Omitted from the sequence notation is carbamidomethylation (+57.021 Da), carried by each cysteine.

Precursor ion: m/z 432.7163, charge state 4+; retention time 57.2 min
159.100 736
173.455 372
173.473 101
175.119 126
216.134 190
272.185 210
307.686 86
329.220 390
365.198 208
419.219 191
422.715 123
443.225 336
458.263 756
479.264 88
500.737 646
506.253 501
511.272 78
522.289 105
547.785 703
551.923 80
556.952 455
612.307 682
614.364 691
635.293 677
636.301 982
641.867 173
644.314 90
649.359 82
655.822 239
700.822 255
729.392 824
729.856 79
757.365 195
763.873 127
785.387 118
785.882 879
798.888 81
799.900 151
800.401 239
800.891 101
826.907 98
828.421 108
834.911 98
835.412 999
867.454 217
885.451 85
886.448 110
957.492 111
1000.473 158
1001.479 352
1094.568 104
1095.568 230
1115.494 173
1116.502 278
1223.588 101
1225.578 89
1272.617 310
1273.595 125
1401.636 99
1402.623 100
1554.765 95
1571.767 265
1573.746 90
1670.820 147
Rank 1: TPLERDDLHESM(ox)LR [0.99]
Mods: oxidation on M12
Mass error: +3.0 ppm
Intensity explained: 67%
Bonds covered: 12 of 13
Neutral mass: 1726.836 Da
Assigned peaks: {"z1": 159.100, "y1": 175.119, "c2": 216.134, "z2": 272.185, "c5^2+": 307.686, "c3": 329.220, "c6^2+": 365.198, "z3": 419.219, "c7^2+": 422.715, "z7^2+": 443.225, "c4": 458.263, "z8^2+": 500.737, "z4": 506.253, "c9^2+": 547.785, "c10^2+": 612.307, "c5": 614.364, "z5": 635.293, "z10^2+": 636.301, "c11^2+": 655.822, "z11^2+": 700.822, "c6": 729.392, "z12^2+": 757.365, "c13^2+": 785.882, "z7+H": 886.448, "c8": 957.492, "z8": 1000.473, "z8+H": 1001.479, "c9": 1094.568, "z9": 1115.494, "z9+H": 1116.502}

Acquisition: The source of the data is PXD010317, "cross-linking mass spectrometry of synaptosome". Species: Mus musculus. The sample: run type: fraction series; strain: C57BL/6; material: cerebellum; extract: synaptosome fraction; treatment: DSSO cross-linking; fraction: SCX fraction 19. Cleavage enzyme: trypsin. The instrument was LTQ Orbitrap Elite, and the fragmentation method was ETD.